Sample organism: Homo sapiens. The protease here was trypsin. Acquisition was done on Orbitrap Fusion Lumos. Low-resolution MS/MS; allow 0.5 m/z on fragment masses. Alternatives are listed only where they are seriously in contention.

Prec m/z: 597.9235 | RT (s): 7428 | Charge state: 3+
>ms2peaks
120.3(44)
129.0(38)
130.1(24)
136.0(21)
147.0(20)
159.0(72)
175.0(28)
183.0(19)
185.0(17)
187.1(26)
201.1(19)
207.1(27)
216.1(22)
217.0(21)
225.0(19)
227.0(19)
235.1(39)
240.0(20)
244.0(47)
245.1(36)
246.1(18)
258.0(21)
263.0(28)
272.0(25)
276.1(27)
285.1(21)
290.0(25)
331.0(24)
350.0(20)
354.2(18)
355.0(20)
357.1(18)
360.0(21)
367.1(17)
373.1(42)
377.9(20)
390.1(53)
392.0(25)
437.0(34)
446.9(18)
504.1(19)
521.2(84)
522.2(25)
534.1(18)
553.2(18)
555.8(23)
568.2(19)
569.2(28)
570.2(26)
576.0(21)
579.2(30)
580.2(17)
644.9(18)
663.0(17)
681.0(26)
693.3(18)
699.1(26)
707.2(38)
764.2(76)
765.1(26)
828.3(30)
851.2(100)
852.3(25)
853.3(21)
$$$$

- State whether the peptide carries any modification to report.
  No, nothing to report.

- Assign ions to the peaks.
  147.0 → y1+ +K
276.1 → y2+ +E
390.1 → y3+ +N
521.2 → y4+ +M
707.2 → y5+ +W
354.2 → y5++
764.2 → y6+ +G
851.2 → y7+ +S
235.1 → b2+ +FS
437.0 → b4+ +SD
699.1 → b6+ +FD
828.3 → b7+ +E
129.0 → y1-H2O+
373.1 → y3-NH3+
207.1 → a2+
159.0 → immonium W
522.2 → y4+ M+1
765.1 → y6+ M+1
852.3 → y7+ M+1

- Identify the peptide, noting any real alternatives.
  FSSDFDELSGWMNEK
Chance of being right: 0.99
Not ruled out: none